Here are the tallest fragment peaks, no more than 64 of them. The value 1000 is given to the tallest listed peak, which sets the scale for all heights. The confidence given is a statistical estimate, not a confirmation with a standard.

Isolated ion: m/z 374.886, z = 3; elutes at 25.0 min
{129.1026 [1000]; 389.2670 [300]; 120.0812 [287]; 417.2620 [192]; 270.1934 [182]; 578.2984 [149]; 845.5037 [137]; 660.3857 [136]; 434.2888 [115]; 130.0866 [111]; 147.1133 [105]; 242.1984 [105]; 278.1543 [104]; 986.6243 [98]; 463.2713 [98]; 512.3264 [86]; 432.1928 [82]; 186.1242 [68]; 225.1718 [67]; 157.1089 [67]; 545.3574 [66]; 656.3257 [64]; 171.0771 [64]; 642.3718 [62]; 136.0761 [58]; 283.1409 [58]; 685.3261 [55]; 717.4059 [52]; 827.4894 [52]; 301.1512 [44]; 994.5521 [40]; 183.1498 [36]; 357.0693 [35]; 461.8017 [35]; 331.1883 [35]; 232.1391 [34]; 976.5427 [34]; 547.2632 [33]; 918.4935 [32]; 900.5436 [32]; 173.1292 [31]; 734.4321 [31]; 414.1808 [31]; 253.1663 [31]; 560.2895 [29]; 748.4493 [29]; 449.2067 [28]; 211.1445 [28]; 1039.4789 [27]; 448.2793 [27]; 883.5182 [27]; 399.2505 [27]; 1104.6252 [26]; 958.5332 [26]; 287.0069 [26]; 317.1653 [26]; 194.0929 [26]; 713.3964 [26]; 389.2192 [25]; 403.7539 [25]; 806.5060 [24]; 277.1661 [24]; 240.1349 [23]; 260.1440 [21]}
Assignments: y1 at 147.1133; y2 at 278.1543; y4 at 463.2713; y4^2 at 232.1391; y5 at 578.2984; b2 at 270.1934; b3 at 417.2620; b4 at 545.3574; b5 at 660.3857; b6 at 717.4059; b7 at 845.5037; b8 at 976.5427; y1-H2O at 129.1026; y1-NH3 at 130.0866; y2-H2O at 260.1440; y3-NH3 at 389.2192; y5-H2O at 560.2895; b2-NH3 at 253.1663; b3-H2O at 399.2505; b5-H2O at 642.3718; b7-H2O at 827.4894; b8-H2O at 958.5332; a2 at 242.1984; a3 at 389.2670; GK internal at 186.1242; KDG internal at 301.1512; GKM internal at 317.1653; DGKM internal at 432.1928; immonium F at 120.0812
Putative peptide: RLFKDGKMK
Posterior probability: 99%
PTMs: none; Elemental formula: C50H87N15O12S; Theoretical neutral mass: 1121.6379 Da; Share of listed intensity explained: 71%; Cleavages seen: 7 of 8; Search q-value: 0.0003; From protein: Prostaglandin G/H synthase 2 (PTGS2, P35354); Protein positions: 231-239; Protein's organism: Homo sapiens; Order not fixed by the main ion series: R1-L2

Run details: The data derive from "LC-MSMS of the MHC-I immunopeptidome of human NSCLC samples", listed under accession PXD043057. The sample under study is from Homo sapiens. No protease step here; the peptides were measured undigested. MS/MS acquired on orbitrap.